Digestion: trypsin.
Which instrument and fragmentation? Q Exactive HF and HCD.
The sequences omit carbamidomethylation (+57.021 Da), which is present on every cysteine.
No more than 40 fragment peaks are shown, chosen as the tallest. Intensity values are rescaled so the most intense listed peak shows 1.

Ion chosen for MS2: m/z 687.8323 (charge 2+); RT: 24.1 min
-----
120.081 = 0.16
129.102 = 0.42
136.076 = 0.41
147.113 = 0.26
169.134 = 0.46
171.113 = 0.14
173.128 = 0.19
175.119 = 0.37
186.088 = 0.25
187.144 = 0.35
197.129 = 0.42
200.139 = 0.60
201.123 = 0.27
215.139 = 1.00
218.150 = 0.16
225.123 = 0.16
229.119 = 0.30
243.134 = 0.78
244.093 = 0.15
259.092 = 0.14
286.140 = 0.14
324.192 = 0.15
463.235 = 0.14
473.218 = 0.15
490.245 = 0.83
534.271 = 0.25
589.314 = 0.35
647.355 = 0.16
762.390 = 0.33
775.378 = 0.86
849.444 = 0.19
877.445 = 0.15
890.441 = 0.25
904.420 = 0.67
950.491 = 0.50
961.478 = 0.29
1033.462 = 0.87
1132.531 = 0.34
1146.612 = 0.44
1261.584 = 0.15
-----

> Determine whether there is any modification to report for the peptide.
Modifications to report: none.

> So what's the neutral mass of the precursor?
Taking the proton mass 1.00728 off the m/z and then multiplying by 2 gives 1373.650 Da.

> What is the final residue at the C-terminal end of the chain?
Arginine, symbol R.

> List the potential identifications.
ELVEEGEVPMSR
P(correct): 99%

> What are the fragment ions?
169.134	internal VP-CO
175.119	y1
197.129	internal VP
201.123	internal VE-CO
215.139	a2
225.123	b2-H2O
229.119	internal VE
243.134	b2
259.092	internal EE
286.140	internal GEV
324.192	b3-H2O
473.218	y4-NH3
490.245	y4
589.314	y5
775.378	y7
904.420	y8
1033.462	y9
1132.531	y10

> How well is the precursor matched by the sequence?
Calculated m/z 687.8321 implies an error of +0.3 ppm.

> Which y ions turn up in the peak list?
y1, y4, y5, y7, y8, y9 and y10.

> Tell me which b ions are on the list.
b2.

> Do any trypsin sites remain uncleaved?
None were missed.